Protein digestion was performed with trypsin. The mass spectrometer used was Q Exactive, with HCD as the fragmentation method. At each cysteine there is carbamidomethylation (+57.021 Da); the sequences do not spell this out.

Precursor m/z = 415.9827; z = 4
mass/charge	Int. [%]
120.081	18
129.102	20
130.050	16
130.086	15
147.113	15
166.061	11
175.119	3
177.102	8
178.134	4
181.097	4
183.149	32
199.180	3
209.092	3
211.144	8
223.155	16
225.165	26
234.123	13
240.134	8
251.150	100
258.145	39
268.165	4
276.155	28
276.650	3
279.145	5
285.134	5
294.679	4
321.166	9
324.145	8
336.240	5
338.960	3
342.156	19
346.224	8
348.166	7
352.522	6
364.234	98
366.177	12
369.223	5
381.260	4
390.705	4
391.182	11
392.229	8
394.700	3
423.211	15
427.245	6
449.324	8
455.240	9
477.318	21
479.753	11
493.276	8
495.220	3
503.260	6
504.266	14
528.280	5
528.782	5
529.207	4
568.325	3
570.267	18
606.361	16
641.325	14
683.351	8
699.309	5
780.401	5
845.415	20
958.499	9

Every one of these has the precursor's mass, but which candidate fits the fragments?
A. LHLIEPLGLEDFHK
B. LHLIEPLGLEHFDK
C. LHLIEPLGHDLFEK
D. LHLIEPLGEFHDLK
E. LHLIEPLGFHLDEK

E

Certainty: 0.99
Labelled peaks: b2 (251.150) | b3 (364.234) | y2-H2O (258.145) | PL-CO internal (183.149) | y2 (276.155) | b4 (477.318) | y1-H2O (129.102) | y7 (845.415) | GFH internal (342.156) | imm. F (120.081) | b5 (606.361) | a2 (223.155) | y7²⁺ (423.211) | y1 (147.113) | y1-NH3 (130.086) | y5 (641.325) | y4 (504.266) | HLD internal (366.177) | y3 (391.182) | y8²⁺ (479.753) | y5²⁺ (321.166) | y8 (958.499) | LGFH internal (455.240) | PL internal (211.144) | a4 (449.324) | b3-H2O (346.224) | HLIE internal (493.276) | y9³⁺ (352.522) | y9²⁺ M+1 (528.782) | y9²⁺ (528.280) | a3 (336.240) | FH internal (285.134) | PLG internal (268.165) | b5-H2O²⁺ (294.679) | y6²⁺ (394.700) | HLDE internal (495.220)